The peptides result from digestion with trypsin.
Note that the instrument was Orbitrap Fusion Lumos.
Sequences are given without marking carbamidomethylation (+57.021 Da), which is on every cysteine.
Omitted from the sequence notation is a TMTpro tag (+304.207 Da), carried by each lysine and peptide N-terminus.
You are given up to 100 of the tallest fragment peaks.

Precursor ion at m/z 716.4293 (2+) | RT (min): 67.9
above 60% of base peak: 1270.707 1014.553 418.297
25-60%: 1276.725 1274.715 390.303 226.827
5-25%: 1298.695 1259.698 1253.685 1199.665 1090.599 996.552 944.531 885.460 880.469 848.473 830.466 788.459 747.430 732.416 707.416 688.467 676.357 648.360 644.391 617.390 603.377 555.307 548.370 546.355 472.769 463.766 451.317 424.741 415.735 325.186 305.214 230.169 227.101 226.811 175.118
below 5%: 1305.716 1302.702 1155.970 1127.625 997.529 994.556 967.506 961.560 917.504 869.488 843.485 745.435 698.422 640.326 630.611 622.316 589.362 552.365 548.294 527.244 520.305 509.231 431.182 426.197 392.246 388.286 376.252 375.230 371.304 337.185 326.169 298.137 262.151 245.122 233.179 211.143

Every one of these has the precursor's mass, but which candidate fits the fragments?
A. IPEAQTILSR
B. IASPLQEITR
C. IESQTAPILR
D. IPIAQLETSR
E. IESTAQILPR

IPEAQTILSR (A). Matched b and y ions per candidate: 11 for A, 3 for B, 3 for C, 5 for D and 3 for E.

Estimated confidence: 99%
Peak labels: y1 175.118; y2 262.151; y3 375.230; y5 589.362; y7 788.459; y8 917.504; y9 1014.553; b1 418.297; b3 644.391; b5 843.485; b6 944.531; y2-NH3 245.122; y9-H2O 996.552; y9-NH3 997.529; a1 390.303; parent-H2O++ 707.416; internal-PEA 298.137; internal-PEAQ 426.197; internal-PEAQT 527.244; internal-PEAQTI 640.326; intact tag 305.214